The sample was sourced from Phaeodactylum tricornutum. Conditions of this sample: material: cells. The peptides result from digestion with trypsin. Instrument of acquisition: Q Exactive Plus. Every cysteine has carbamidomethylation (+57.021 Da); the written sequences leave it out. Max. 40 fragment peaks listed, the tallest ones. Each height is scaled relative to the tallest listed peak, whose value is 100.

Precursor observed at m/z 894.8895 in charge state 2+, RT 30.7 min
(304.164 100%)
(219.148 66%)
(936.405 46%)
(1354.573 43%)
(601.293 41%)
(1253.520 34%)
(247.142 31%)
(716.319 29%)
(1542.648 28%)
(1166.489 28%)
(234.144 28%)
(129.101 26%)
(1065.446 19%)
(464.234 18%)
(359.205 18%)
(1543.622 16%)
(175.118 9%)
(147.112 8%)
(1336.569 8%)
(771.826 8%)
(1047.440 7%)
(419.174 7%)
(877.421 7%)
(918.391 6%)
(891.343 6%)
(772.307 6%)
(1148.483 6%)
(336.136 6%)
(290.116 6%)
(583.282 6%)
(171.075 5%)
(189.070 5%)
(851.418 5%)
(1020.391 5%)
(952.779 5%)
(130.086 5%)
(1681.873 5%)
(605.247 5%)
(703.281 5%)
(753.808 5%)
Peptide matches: {"VFGMTSTEGYDHTESK": 0.99}
PTMs: none | Theoretical neutral mass: 1787.7672 Da | Matched intensity: 86% | Backbone bonds with an ion: 12 of 15 | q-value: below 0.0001 | Protein: Flavodoxin-like domain-containing protein (PTTT1_LOCUS35102, A0A8J9X989) | Organism: Phaeodactylum tricornutum | Order not fixed by the main ion series: V1-F2, G9-Y10, T13-E14
Fragment annotation:
y1+: 147.112
y2+: 234.144
y4+: 464.234
y5+: 601.293
y6+: 716.319
y8+: 936.405
y9+: 1065.446
y10+: 1166.489
y11+: 1253.520
y12+: 1354.573
y14+: 1542.648
y14++: 771.826
b2+: 247.142
b3+: 304.164
y1-H2O+: 129.101
y1-NH3+: 130.086
y5-H2O+: 583.282
y8-H2O+: 918.391
y9-H2O+: 1047.440
y10-H2O+: 1148.483
y12-H2O+: 1336.569
a2+: 219.148
int GM: 189.070
int GMT: 290.116
int FGM: 336.136
int TSTE: 419.174